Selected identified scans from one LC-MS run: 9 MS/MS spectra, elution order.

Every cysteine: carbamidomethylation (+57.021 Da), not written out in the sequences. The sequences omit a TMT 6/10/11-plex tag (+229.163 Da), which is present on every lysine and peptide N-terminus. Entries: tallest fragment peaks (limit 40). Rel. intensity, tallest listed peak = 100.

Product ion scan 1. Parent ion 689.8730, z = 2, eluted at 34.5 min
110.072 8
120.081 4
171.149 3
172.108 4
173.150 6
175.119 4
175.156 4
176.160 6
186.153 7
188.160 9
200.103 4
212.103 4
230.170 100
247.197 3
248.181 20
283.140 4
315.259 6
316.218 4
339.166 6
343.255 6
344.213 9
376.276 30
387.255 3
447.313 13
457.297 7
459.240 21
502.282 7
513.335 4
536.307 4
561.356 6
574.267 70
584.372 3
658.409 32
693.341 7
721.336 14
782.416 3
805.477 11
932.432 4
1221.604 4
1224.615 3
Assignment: NN[Deamidated]DFPNAK [0.98]
Modifications: deamidation on N2
Formula: C55[13C]8H97N13[15N]2O19
Calculated monoisotopic mass: 1377.7294 Da
Matched intensity: 72%
Matched peaks: {"whole tag": 230.170, "b3": 574.267, "y4": 658.409, "y1": 376.276, "b2": 459.240, "b4": 721.336, "y2": 447.313, "y5": 805.477, "b1": 344.213, "a4": 693.341, "y3": 561.356, "internal-PN": 212.103, "b6": 932.432, "a1": 316.218, "immonium F": 120.081, "internal-PNA": 283.140}

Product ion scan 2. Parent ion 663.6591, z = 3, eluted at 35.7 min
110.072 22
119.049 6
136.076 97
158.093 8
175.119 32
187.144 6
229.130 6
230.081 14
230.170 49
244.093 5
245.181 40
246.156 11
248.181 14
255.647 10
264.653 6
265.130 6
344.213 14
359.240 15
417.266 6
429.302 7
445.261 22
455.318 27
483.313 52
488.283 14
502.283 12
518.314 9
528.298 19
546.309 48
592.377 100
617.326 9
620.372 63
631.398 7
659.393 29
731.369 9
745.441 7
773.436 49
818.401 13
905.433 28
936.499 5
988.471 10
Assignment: NTTLNYM[Oxidation]SSNEELAR at M+1 [0.99]
Modifications: oxidation on M7
Formula: C79[13C]4H135N22[15N]O31S
Calculated monoisotopic mass: 1986.9520 Da
Matched intensity: 58%
Matched peaks: {"immonium Y": 136.076, "b5": 773.436, "whole tag": 230.170, "b3": 546.309, "y1": 175.119, "b4": 659.393, "y8": 905.433, "b2": 445.261, "b3-H2O": 528.298, "y3": 359.240, "b1": 344.213, "y4": 488.283, "y7": 818.401, "y2": 246.156, "y9-CH4SO": 988.471, "y5": 617.326, "y6": 731.369, "a3": 518.314, "y1-NH3": 158.093, "a4": 631.398, "a5": 745.441, "a2": 417.266, "y2-NH3": 229.130, "b6": 936.499, "internal-NE": 244.093}

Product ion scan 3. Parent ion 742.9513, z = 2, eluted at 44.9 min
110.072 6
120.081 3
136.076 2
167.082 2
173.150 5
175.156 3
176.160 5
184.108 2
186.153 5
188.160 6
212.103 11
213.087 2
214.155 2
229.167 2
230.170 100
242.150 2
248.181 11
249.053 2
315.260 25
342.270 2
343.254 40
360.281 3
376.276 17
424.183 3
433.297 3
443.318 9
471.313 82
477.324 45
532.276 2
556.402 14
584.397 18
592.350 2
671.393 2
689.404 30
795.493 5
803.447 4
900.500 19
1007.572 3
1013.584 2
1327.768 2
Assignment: IQLPNPDTK at M+1 [0.99]
Modifications: only the fixed ones
Formula: C61[13C]8H116N14[15N]2O19
Calculated monoisotopic mass: 1482.8812 Da
Matched intensity: 87%
Matched peaks: {"whole tag": 230.170, "b2": 471.313, "y2": 477.324, "b1": 343.254, "y4": 689.404, "a1": 315.260, "y6": 900.500, "b3": 584.397, "y1": 376.276, "a3": 556.402, "internal-PN": 212.103, "a2": 443.318, "b5": 795.493, "y5": 803.447, "b7": 1007.572, "internal-PNPD": 424.183, "y4-H2O": 671.393, "internal-PD": 213.087, "internal-QL-CO": 214.155, "internal-QL": 242.150, "internal-PN-CO": 184.108, "y3": 592.350, "y7": 1013.584}

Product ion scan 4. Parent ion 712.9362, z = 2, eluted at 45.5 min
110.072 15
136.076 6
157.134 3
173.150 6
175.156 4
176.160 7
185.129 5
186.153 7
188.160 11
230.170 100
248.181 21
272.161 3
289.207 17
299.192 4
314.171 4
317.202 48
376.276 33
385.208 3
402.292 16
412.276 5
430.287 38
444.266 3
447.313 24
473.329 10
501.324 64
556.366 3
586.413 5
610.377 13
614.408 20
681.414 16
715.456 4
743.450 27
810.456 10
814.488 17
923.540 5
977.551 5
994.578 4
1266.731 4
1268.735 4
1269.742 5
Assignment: SLAIEAYAK at M+1 [0.99]
Modifications: only the fixed ones
Formula: C60[13C]8H112N12[15N]2O18
Calculated monoisotopic mass: 1422.8488 Da
Matched intensity: 84%
Matched peaks: {"whole tag": 230.170, "b3": 501.324, "b1": 317.202, "b2": 430.287, "y1": 376.276, "b5": 743.450, "y2": 447.313, "b4": 614.408, "a1": 289.207, "b6": 814.488, "a2": 402.292, "y4": 681.414, "y3": 610.377, "y5": 810.456, "a3": 473.329, "immonium Y": 136.076, "y6": 923.540, "internal-LA": 185.129, "b7": 977.551, "b2-H2O": 412.276, "a4": 586.413, "internal-AIE": 314.171, "y7": 994.578, "a5": 715.456, "internal-AIEA": 385.208, "internal-LA-CO": 157.134}

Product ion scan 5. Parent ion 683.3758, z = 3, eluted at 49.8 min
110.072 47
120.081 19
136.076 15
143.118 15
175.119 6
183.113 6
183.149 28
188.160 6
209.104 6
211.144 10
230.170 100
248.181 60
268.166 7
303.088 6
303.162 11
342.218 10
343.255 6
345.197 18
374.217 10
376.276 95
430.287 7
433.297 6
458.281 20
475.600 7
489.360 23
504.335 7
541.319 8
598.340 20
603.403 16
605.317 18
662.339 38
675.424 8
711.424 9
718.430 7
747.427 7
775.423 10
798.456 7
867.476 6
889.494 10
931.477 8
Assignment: DLM[Oxidation]GISSPLGNN[Deamidated]NIK [0.95]
Modifications: oxidation on M3 and deamidation on N12
Formula: C82[13C]8H152N20[15N]2O29S
Calculated monoisotopic mass: 2047.1025 Da
Matched intensity: 59%
Matched peaks: {"whole tag": 230.170, "y1": 376.276, "b4": 662.339, "y2": 489.360, "b2": 458.281, "b4-CH4SO": 598.340, "b1": 345.197, "b3": 605.317, "y3": 603.403, "y6": 889.494, "b5": 775.423, "b5-CH4SO": 711.424, "b3-CH4SO": 541.319, "b7-H2O": 931.477, "y4": 718.430, "b6-CH4SO": 798.456, "a5": 747.427, "a2": 430.287, "internal-PLG": 268.166}

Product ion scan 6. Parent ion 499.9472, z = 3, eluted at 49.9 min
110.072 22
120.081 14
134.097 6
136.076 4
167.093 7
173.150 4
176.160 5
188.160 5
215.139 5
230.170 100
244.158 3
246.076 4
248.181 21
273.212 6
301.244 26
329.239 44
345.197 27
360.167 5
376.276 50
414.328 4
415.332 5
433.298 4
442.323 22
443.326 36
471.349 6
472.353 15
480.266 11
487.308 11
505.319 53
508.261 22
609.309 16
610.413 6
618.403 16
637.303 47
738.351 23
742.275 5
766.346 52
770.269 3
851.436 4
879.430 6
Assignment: DYEELLEK at M+1 [0.99]
Modifications: only the fixed ones
Formula: C62[13C]8H111N11[15N]2O22
Calculated monoisotopic mass: 1495.8176 Da
Matched intensity: 61%
Matched peaks: {"whole tag": 230.170, "y2": 505.319, "b4": 766.346, "y1": 376.276, "b3": 637.303, "b1": 345.197, "a4": 738.351, "b2": 508.261, "y3": 618.403, "a3": 609.309, "y2-H2O": 487.308, "a2": 480.266, "b5": 879.430, "a5": 851.436, "immonium Y": 136.076, "y2-H2O++": 244.158}

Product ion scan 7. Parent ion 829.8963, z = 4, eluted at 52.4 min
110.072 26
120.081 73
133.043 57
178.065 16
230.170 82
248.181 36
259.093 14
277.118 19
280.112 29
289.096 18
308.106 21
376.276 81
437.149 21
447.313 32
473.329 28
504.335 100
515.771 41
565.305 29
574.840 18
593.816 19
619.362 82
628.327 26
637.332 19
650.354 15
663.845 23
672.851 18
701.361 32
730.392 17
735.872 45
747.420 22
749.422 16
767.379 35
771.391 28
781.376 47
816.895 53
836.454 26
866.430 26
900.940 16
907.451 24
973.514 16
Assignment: FLCVSHGVGSAGCAVCFEELCQN[Deamidated]GAK [0.99]
Modifications: deamidation on N23
Formula: C135[13C]8H224N36[15N]2O44S4
Calculated monoisotopic mass: 3315.5551 Da
Matched intensity: 84%
Matched peaks: {"y3": 504.335, "y4": 619.362, "whole tag": 230.170, "y1": 376.276, "immonium F": 120.081, "immonium C(cam)": 133.043, "b14++": 816.895, "b13++": 781.376, "b7++": 515.771, "b12++": 701.361, "y2": 447.313, "internal-CF-CO": 280.112, "b8++": 565.305, "b10-H2O++": 628.327, "immonium H": 110.072, "b5": 836.454, "b15++": 866.430, "y6": 907.451, "b11-H2O++": 663.845, "y5": 747.420, "internal-CFE": 437.149, "internal-CF": 308.106, "b10++": 637.332, "b9++": 593.816, "internal-FE": 277.118, "b11++": 672.851, "internal-CQ": 289.096, "y5-NH3": 730.392, "b6": 973.514, "b4": 749.422, "b3": 650.354, "internal-EE": 259.093}

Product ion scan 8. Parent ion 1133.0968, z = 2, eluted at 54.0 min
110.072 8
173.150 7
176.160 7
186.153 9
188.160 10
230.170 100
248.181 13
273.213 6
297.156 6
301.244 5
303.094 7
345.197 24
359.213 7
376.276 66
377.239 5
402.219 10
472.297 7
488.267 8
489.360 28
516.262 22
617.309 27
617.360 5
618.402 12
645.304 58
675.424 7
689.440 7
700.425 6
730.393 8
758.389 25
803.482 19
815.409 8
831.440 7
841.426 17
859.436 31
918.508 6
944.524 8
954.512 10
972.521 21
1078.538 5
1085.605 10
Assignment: DGNELTLLTCDNAEIK at M+1 [0.99]
Modifications: only the fixed ones
Formula: C90[13C]8H164N22[15N]2O34S
Calculated monoisotopic mass: 2263.1772 Da
Matched intensity: 81%
Matched peaks: {"whole tag": 230.170, "y1": 376.276, "b4": 645.304, "b6": 859.436, "y2": 489.360, "a4": 617.309, "b5": 758.389, "b1": 345.197, "b3": 516.262, "b7": 972.521, "y5": 803.482, "b6-H2O": 841.426, "y3": 618.402, "b2": 402.219, "b8": 1085.605, "b7-H2O": 954.512, "a5": 730.393, "a3": 488.267, "a7": 944.524, "y4": 689.440, "a6": 831.440, "y6": 918.508, "y7": 1078.538}

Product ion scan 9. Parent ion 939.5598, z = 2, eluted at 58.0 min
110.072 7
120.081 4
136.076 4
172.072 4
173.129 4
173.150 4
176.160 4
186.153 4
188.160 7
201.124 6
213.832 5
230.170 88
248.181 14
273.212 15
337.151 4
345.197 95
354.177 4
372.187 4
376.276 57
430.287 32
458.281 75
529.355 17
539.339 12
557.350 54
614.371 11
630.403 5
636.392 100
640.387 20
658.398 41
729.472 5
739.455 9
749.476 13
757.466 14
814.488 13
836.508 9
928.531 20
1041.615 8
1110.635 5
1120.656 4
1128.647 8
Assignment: DLVTVGNLSLPYK at M+1 [0.99]
Modifications: only the fixed ones
Formula: C81[13C]8H147N17[15N]2O24
Calculated monoisotopic mass: 1876.1075 Da
Matched intensity: 90%
Matched peaks: {"y3": 636.392, "b1": 345.197, "whole tag": 230.170, "b2": 458.281, "y1": 376.276, "b3": 557.350, "b4": 658.398, "a2": 430.287, "b7": 928.531, "b4-H2O": 640.387, "a3": 529.355, "b5": 757.466, "y4": 749.476, "b6": 814.488, "y2": 539.339, "y5": 836.508, "b5-H2O": 739.455, "b9": 1128.647, "b8": 1041.615, "internal-VT": 201.124, "b9-H2O": 1110.635, "a5": 729.472, "a4": 630.403, "internal-VT-CO": 173.129, "y8": 1120.656, "immonium Y": 136.076, "internal-GN": 172.072, "internal-TVGN": 372.187}

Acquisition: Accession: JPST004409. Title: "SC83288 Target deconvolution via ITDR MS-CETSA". The sample was taken from Plasmodium falciparum. Target deconvolution of the antimalarial compound SC83288 in live Plasmodium falciparum using isothermal dose-response mass spectrometry cellular thermal shift assay (ITDR-MS-CETSA). Cells were treated with a 10-point drug concentration range plus DMSO, heated at one of four temperatures (37, 50, 55, 60 °C), and the dose series was multiplexed by TMT labelling and split into 20 high-pH fractions per temperature. Sample details: run type: fraction series; material: live cells; treatment: SC83288 dose series and vehicle (DMSO); thermal challenge temperature: 37 °C; TMT channels: 10-point SC83288 concentration range and DMSO; fraction: 8. For digestion, trypsin was used. Measured on Q Exactive (HCD).